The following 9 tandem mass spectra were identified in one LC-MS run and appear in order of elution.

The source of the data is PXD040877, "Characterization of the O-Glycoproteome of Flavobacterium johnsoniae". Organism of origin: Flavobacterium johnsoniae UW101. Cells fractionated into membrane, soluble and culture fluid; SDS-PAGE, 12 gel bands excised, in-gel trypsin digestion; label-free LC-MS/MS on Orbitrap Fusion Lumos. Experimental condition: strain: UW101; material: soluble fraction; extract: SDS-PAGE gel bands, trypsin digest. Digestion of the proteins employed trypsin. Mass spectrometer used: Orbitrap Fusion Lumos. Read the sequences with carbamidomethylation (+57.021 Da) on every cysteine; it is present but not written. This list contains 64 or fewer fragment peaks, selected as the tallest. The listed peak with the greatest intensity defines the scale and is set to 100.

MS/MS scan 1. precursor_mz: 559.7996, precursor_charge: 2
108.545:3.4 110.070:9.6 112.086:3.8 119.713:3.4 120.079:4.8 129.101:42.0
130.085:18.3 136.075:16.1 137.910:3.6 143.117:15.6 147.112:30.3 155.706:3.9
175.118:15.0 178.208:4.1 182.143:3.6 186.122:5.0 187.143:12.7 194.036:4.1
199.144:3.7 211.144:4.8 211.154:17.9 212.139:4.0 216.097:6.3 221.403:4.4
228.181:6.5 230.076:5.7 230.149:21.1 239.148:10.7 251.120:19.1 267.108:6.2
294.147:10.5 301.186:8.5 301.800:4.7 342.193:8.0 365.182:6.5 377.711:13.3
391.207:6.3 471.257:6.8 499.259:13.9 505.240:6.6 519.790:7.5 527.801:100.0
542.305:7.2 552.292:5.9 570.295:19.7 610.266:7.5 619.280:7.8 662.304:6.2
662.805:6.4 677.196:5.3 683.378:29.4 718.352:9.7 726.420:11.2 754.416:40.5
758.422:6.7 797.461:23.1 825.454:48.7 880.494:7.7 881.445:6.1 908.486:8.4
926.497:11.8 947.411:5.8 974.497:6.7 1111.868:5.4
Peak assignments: y1+ (147.112) | y2+ (294.147) | y3+ (365.182) | b4+ (499.259) | b5+ (570.295) | b6+ (683.378) | b6++ (342.193) | b7+ (754.416) | b7++ (377.711) | b8+ (825.454) | y1-H2O+ (129.101) | y1-NH3+ (130.085) | y2-CH4SO+ (230.149) | y3-CH4SO+ (301.186) | b9-CH4SO+ (908.486) | a5+ (542.305) | a7+ (726.420) | a8+ (797.461) | parent-CH4SO++ (527.801) | Imm-R-NH3 (112.086)
Best candidate: RNLDALAAM[Oxidation]K (99%)
Precursor error: -6.0 ppm; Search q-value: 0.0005; Source protein: Beta-N-acetylglucosaminidase-like protein Glycoside hydrolase family 20 (Fjoh_4556, A5FB64)

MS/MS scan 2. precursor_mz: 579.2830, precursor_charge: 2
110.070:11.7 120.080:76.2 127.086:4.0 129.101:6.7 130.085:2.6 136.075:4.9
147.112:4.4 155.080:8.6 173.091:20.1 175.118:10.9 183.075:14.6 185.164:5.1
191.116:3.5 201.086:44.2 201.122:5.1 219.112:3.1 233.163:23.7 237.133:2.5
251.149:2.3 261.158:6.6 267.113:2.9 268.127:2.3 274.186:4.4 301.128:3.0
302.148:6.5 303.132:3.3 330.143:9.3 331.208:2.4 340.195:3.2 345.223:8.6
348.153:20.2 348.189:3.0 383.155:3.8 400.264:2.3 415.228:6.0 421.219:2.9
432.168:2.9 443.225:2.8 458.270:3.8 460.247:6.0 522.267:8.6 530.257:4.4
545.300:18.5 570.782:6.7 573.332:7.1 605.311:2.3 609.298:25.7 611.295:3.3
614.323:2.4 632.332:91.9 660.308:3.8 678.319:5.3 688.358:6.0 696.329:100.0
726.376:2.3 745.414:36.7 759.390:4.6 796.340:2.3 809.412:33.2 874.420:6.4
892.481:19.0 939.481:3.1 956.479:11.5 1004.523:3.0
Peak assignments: y1+ (175.118) | y2+ (274.186) | y3+ (421.219) | y4+ (522.267) | y5+ (609.298) | y6+ (696.329) | y7+ (809.412) | y8+ (956.479) | b2+ (201.086) | b3+ (348.153) | y4-CH4SO+ (458.270) | y5-CH4SO+ (545.300) | y6-CH4SO+ (632.332) | y6-H2O+ (678.319) | y7-CH4SO+ (745.414) | y8-CH4SO+ (892.481) | b2-H2O+ (183.075) | b3-H2O+ (330.143) | b4-H2O+ (443.225) | b5-H2O+ (530.257) | a2+ (173.091) | internal AF-CO (191.116) | internal LS (201.122) | internal AF (219.112) | internal FL-CO (233.163) | internal FL (261.158) | internal FLS (348.189) | Imm-F (120.080)
Best candidate: EAFLSSTM[Oxidation]VR isolated at M+1 (90%)

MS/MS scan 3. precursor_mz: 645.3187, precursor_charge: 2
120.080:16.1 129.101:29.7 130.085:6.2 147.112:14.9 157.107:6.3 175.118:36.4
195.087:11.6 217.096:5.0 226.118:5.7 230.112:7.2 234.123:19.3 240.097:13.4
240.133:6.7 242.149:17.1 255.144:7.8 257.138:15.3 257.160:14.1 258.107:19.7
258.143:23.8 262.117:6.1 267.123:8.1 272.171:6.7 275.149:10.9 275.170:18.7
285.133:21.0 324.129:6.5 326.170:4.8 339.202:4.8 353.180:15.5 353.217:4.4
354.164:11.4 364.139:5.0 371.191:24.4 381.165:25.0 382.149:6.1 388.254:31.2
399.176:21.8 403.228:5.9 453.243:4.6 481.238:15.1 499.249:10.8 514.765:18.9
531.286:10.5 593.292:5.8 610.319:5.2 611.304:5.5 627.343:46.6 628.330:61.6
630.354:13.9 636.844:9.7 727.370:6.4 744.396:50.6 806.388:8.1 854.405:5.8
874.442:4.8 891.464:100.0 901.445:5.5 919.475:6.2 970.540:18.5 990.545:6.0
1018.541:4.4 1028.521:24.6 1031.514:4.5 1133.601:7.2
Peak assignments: y1+ (175.118) | y3+ (403.228) | y4+ (531.286) | y5+ (630.354) | y6+ (744.396) | y7+ (891.464) | y8+ (1028.521) | y8++ (514.765) | b2+ (262.117) | b3+ (399.176) | y1-H2O+ (157.107) | y6-NH3+ (727.370) | y7-NH3+ (874.442) | b3-H2O+ (381.165) | b3-NH3+ (382.149) | a2+ (234.123) | Imm-F (120.080)
Best candidate: NFHFNVQLDR (99%)
Precursor error: -6.5 ppm; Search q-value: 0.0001; Source protein: Helix-turn-helix-domain containing protein, AraC type (Fjoh_4000, A5FCR3)
Likely interfering peptide: RYPAFGNLVPR [z=2] - y2+ (272.171) | b7+ (806.388) | b8+ (919.475) | y9+ (970.540) | b9+ (1018.541) | y10+ (1133.601)

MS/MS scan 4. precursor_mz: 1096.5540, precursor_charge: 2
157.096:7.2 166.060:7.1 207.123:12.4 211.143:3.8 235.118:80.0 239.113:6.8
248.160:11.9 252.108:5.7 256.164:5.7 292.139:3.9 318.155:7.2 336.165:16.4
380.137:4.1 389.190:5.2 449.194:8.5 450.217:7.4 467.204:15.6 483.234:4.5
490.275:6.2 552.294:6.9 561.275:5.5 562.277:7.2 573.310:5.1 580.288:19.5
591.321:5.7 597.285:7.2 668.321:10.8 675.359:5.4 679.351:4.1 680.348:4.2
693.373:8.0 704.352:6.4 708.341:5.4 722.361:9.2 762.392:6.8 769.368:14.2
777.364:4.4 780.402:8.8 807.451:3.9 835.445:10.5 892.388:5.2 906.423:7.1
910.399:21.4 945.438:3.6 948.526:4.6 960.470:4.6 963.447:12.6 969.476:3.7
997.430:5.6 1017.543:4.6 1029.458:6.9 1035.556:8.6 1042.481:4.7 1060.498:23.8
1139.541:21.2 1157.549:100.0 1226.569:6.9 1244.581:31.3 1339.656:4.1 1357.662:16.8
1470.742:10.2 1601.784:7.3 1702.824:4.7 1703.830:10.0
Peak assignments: y2+ (248.160) | y4+ (450.217) | y5+ (597.285) | y6+ (668.321) | y7+ (769.368) | y8+ (906.423) | y9+ (963.447) | y10+ (1060.498) | y11+ (1157.549) | y12+ (1244.581) | y13+ (1357.662) | y14+ (1470.742) | y15+ (1601.784) | y16+ (1702.824) | b2+ (157.096) | b3+ (256.164) | b5+ (490.275) | b6+ (591.321) | b7+ (722.361) | b8+ (835.445) | b9+ (948.526) | b10+ (1035.556) | y9-H2O+ (945.438) | y10-H2O+ (1042.481) | y11-H2O+ (1139.541) | y12-H2O+ (1226.569) | y13-H2O+ (1339.656) | y18-NH3++ (960.470) | b6-H2O+ (573.310) | b7-H2O+ (704.352) | b10-H2O+ (1017.543) | a8+ (807.451) | internal PH-CO (207.123) | internal PH (235.118) | internal HT (239.113) | internal PGH (292.139) | internal PHT-H2O (318.155) | internal PHT (336.165) | internal PPGH (389.190) | internal PHTM (467.204) | internal HTMI (483.234) | internal PPGHTA (561.275) | internal PHTMI (580.288) | internal PHTMIL (693.373)
Best candidate: GVVPHTMILSPPGHTAFSDTK (99%)
Precursor error: -7.4 ppm; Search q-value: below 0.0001; Source protein: Ferredoxin-dependent glutamate synthase (Fjoh_2409, A5FH79)

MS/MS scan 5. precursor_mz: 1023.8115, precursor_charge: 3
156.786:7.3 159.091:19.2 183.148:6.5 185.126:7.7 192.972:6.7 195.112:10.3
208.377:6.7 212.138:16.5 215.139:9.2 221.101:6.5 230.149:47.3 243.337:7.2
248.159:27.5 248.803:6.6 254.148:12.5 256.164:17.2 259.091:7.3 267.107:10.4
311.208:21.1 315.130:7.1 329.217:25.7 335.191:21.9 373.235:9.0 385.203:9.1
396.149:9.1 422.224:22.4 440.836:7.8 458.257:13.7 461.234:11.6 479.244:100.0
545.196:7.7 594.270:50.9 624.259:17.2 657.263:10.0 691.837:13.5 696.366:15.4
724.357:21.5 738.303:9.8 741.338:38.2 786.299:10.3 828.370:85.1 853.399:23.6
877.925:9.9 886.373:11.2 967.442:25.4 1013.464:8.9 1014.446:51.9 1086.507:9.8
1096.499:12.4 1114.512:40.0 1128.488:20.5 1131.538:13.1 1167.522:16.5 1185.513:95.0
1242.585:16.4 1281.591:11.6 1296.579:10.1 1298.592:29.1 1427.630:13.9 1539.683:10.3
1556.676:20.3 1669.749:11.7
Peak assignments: y2+ (248.159) | y3+ (335.191) | y4+ (422.224) | y5+ (479.244) | y6+ (594.270) | y7+ (741.338) | y8+ (828.370) | y9+ (1014.446) | y10+ (1128.488) | y11+ (1185.513) | y12+ (1298.592) | y13+ (1427.630) | y14+ (1556.676) | y15+ (1669.749) | b2+ (230.149) | b3+ (329.217) | b4+ (458.257) | b6+ (724.357) | b7+ (853.399) | b8+ (967.442) | b9+ (1114.512) | y5-H2O+ (461.234) | b2-H2O+ (212.138) | b3-H2O+ (311.208) | b9-H2O+ (1096.499) | b12-H2O++ (691.837) | a6+ (696.366) | internal TL (215.139) | internal EE (259.091) | internal EH (267.107) | internal EEH (396.149) | Imm-W (159.091)
Best candidate: TKVEEHENFKGTLEELGNWSFDGSSTK (99%)
Precursor error: -7.7 ppm; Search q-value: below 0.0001; Source protein: Glutamine synthetase (Fjoh_2344, A5FHE1)

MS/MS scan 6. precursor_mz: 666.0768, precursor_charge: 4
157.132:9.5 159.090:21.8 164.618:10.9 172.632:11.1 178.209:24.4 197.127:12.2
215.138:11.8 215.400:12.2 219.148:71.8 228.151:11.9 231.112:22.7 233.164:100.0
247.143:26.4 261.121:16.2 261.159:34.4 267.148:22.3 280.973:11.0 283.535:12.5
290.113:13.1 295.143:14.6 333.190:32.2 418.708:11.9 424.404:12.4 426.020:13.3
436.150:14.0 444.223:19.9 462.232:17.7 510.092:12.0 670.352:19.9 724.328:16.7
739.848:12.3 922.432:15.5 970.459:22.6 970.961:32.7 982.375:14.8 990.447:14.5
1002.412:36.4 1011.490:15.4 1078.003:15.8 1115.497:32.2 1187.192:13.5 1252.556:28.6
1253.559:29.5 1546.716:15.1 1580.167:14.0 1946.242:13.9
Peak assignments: y2+ (333.190) | y3+ (462.232) | y5+ (724.328) | y7+ (1002.412) | y8+ (1115.497) | y9+ (1252.556) | y15++ (970.459) | y17++ (1078.003) | b2+ (261.159) | y3-H2O+ (444.223) | a2+ (233.164) | Imm-W (159.090) | y15++ isotope (970.961) | y9+ isotope (1253.559)
Best candidate: LFFVTNPYADKIHIYDFDEWK (90%)
Precursor error: -6.4 ppm; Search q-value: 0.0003; Source protein: Uncharacterized protein (Fjoh_3379, A5FEH8)

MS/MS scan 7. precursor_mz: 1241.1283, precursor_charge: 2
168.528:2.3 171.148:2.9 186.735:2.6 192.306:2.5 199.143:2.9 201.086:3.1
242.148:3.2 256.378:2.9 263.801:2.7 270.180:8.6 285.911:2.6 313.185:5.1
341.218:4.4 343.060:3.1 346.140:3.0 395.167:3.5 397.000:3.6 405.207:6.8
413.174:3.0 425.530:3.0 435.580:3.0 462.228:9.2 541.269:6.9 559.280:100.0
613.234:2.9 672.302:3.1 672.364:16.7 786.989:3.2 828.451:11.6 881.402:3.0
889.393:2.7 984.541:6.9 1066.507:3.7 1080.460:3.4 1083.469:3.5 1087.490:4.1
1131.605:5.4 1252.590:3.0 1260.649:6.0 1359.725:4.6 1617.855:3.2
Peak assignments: y5+ (405.207) | y6+ (462.228) | y7+ (559.280) | y8+ (672.364) | y10+ (828.451) | y12+ (984.541) | y13+ (1131.605) | y14+ (1260.649) | y15+ (1359.725) | b2+ (199.143) | b3+ (270.180) | b4+ (341.218) | y7-H2O+ (541.269) | a2+ (171.148) | internal AE (201.086) | internal VAA (242.148) | internal VAAA (313.185) | internal PGGGGS (413.174)
Best candidate: VVAAAETYM[Oxidation]GLVEFGVGVIPGGGGSK (90%)
Precursor error: -8.1 ppm; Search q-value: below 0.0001; Source protein: 3-hydroxyacyl-CoA dehydrogenase, NAD-binding (Fjoh_4753, A5FAL7)

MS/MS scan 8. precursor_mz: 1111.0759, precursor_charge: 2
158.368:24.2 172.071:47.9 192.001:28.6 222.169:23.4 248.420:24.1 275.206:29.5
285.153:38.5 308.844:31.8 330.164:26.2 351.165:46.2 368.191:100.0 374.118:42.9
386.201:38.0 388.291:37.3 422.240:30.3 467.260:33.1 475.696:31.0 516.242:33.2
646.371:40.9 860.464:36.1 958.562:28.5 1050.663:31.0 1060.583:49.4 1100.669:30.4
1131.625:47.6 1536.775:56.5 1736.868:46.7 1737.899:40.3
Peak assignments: y2+ (275.206) | y3+ (388.291) | y5+ (646.371) | y7+ (860.464) | y9+ (1060.583) | y10+ (1131.625) | y13+ (1536.775) | y15+ (1736.868) | b2+ (172.071) | b3+ (285.153) | b4+ (386.201) | b4-H2O+ (368.191) | b5-H2O+ (467.260) | internal SIE (330.164) | internal DEE (374.118)
Best candidate: GNITVSIEEFASIVDEEIKK (99%)
Precursor error: -6.9 ppm; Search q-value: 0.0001; Source protein: Threonine--tRNA ligase (thrS, A5FP01)

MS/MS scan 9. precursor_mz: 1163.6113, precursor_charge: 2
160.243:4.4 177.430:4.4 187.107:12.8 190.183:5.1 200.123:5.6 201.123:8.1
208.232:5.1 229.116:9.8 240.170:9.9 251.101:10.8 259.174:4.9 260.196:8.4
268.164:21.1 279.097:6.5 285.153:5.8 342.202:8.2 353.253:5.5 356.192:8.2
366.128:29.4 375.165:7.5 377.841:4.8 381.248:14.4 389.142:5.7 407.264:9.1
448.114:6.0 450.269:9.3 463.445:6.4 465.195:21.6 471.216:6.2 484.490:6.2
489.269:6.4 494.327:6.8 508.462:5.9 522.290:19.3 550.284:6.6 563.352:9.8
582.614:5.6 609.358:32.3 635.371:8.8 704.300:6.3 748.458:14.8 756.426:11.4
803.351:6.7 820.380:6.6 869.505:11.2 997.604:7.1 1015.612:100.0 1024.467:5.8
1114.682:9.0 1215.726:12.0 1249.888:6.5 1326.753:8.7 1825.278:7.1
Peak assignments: y2+ (260.196) | y3+ (407.264) | y4+ (522.290) | y5+ (635.371) | y6+ (748.458) | y9+ (1015.612) | y10+ (1114.682) | y11+ (1215.726) | b2+ (187.107) | b4+ (465.195) | b8+ (820.380) | y9-H2O+ (997.604) | y12-NH3+ (1326.753) | b8-NH3+ (803.351) | internal TV (201.123) | internal DI (229.116) | internal SY (251.101) | internal PGI (268.164) | internal YD (279.097) | internal IGN (285.153) | internal LLD (342.202) | internal IGNA (356.192) | internal SYD (366.128) | internal PGIL (381.248) | internal LLDF (489.269) | internal PGILLD (609.358)
Best candidate: VSYDIGNAYQTVPGILLDFLK (99%)
Precursor error: -7.6 ppm; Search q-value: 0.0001; Source protein: Tetratricopeptide TPR_2 repeat protein (Fjoh_2246, A5FHQ3)